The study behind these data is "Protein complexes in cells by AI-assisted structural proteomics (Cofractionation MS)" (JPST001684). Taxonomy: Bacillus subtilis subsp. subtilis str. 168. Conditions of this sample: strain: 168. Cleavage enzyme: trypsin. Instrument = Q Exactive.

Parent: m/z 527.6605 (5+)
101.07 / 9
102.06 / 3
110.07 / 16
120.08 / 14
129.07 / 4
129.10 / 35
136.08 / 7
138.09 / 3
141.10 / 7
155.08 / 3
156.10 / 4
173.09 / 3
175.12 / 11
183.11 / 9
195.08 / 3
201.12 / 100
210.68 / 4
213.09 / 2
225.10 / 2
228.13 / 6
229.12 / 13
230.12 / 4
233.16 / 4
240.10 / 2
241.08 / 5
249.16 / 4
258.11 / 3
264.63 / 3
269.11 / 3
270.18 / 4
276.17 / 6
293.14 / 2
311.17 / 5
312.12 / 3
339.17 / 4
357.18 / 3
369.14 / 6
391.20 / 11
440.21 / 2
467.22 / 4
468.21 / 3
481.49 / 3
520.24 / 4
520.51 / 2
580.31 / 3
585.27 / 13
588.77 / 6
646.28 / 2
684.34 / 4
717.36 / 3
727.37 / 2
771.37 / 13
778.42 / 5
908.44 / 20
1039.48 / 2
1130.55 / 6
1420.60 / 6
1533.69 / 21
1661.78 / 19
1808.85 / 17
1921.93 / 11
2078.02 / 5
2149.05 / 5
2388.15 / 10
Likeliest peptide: DLQEAGVLFKIEDHMHSVGHSER
Est. probability: 99%
Other candidates: n/a
Molecular formula: C113H176N34O37S
Monoisotopic mass: 2633.2656 Da
Intensity explained: 75%
Bond coverage: 19 of 22
Source protein: Valine--tRNA ligase (valS, Q05873)
Position in protein: 329-351
Precursor neutral mass: 2633.266 Da
Marked peaks:
101.07 → imm(Q)
102.06 → imm(E)
110.07 → imm(H)
120.08 → imm(F)
129.07 → internal AG
175.12 → y_1
201.12 → a_2
225.10 → internal HS
228.13 → internal AGV
229.12 → b_2
230.12 → internal QE-CO
240.10 → internal QE-H2O
258.11 → internal QE
264.63 → y_4 2+
269.11 → internal HM
270.18 → internal GVL
276.17 → internal FK
293.14 → y_5 2+
339.17 → b_3-H2O
357.18 → b_3
391.20 → y_3
468.21 → b_4-H2O
520.24 → y_9 2+
585.27 → y_5
588.77 → y_10 2+
646.28 → y_11 2+
684.34 → y_6
771.37 → y_7
908.44 → y_8
1039.48 → y_9
1130.55 → y_20-H2O 2+
1420.60 → y_12
1533.69 → y_13
1661.78 → y_14
1808.85 → y_15
1921.93 → y_16
2078.02 → y_18
2149.05 → y_19
2388.15 → y_21-H2O